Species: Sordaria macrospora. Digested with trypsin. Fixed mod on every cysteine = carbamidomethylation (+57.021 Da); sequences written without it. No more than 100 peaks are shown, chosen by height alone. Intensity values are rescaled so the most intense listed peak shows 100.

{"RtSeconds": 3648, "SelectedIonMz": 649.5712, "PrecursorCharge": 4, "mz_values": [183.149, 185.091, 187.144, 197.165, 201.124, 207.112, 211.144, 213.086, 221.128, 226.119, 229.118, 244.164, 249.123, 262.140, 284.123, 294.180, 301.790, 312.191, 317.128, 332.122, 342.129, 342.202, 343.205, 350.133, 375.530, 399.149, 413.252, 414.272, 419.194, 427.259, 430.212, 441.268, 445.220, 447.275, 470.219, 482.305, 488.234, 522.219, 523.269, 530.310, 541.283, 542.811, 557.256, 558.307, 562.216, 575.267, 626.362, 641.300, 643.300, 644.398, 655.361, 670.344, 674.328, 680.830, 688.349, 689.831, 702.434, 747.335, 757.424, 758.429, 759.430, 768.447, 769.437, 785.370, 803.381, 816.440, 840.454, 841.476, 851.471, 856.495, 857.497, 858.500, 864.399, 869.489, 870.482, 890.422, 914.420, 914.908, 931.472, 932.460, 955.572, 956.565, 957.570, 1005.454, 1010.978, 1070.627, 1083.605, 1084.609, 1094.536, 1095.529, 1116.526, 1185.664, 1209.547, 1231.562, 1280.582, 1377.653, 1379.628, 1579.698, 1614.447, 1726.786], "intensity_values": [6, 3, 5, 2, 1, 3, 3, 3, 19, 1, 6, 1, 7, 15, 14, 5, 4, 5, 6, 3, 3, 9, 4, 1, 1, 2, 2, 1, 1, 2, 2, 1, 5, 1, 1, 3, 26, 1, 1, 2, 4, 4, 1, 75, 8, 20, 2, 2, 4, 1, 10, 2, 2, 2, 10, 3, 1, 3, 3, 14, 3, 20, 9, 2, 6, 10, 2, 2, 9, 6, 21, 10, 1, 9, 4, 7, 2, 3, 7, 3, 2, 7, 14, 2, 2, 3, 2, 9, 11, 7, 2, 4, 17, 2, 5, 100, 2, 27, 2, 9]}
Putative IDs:
1. KQGMLPLTFSDPADYDKLSPEDK, near certain, 99%
Chemical formula: C115H179N27O39S | Theoretical neutral mass: 2594.2574 Da | Bonds covered: 16 of 22 | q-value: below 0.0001 | Source protein: Aconitate hydratase, mitochondrial (SMACR_03518, A0A8S9A201) | Observed mass: 2594.256 Da | Order not shown by the fragments: K1-M4, S10-D11, P20-E21, D22-K23
Interpreted peaks: 262.140 y(2), 488.234 y(4), 575.267 y(5), 688.349 y(6), 816.440 y(7), 931.472 y(8), 1094.536 y(9), 1209.547 y(10), 1280.582 y(11), 1377.653 y(12), 1579.698 y(14), 1726.786 y(15), 914.420 y(16)^2, 445.220 b(4), 558.307 b(5), 655.361 b(6), 768.447 b(7), 869.489 b(8), 890.422 b(16)^2, 674.328 b(18)^3, 470.219 y(4)-H2O, 557.256 y(5)-H2O, 670.344 y(6)-H2O, 680.830 y(12)-NH3^2, 1010.978 y(18)-NH3^2, 541.283 b(5)-NH3, 851.471 b(8)-H2O, 530.310 a(5), 183.149 int(LP-CO), 185.091 int(SP), 201.124 int(LS), 211.144 int(LP), 213.086 int(DP), 221.128 int(TF-CO), 249.123 int(TF), 284.123 int(DPA), 294.180 int(PLT-H2O), 312.191 int(PLT), 317.128 int(QGM), 332.122 int(FSD-H2O), 342.129 int(PED), 350.133 int(FSD), 399.149 int(DPAD), 430.212 int(QGML), 522.219 int(DYDK), 562.216 int(PADYD)
Probable co-eluting peptide: IDIVVNNAGILR (2+), giving 229.118 b(2), 342.202 b(3), 441.268 b(4), 856.495 y(8), 955.572 y(9)